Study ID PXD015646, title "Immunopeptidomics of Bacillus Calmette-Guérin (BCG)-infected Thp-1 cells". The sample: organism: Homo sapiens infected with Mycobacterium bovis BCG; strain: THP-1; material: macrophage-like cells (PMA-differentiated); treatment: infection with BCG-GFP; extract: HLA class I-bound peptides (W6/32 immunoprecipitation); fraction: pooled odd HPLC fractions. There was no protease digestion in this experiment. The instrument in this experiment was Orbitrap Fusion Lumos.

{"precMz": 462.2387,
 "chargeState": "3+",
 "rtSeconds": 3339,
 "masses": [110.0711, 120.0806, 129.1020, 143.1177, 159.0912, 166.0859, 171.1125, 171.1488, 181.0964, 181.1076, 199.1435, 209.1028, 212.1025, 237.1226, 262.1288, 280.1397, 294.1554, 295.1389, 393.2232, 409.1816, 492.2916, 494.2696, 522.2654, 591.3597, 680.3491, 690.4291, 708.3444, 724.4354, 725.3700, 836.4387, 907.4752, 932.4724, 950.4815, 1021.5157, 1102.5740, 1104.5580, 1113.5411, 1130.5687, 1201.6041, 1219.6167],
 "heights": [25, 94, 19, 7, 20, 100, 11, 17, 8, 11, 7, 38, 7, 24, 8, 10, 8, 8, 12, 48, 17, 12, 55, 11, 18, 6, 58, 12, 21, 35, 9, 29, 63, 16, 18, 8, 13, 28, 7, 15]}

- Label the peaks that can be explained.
  110.0711 [H immonium]; 120.0806 [F immonium]; 159.0912 [W immonium]; 166.0859 [y1+]; 181.1076 [a2+]; 209.1028 [b2+]; 212.1025 [internal NP]; 237.1226 [y2+]; 262.1288 [b3-H2O+]; 280.1397 [b3+]; 409.1816 [b4+]; 494.2696 [a5+]; 522.2654 [b5+]; 680.3491 [a6+]; 708.3444 [b6+]; 836.4387 [b7+]; 932.4724 [b8-H2O+]; 950.4815 [b8+]; 1130.5687 [b10-H2O+]; 1201.6041 [b11-H2O+]; 1219.6167 [b11+]

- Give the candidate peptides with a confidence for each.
  HAAELWKNPTAF (99%)

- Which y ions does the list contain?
  y1 and y2.

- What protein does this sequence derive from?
  Ubiquitin-conjugating enzyme E2 C (UBE2C, O00762, Homo sapiens), residues 151 to 162.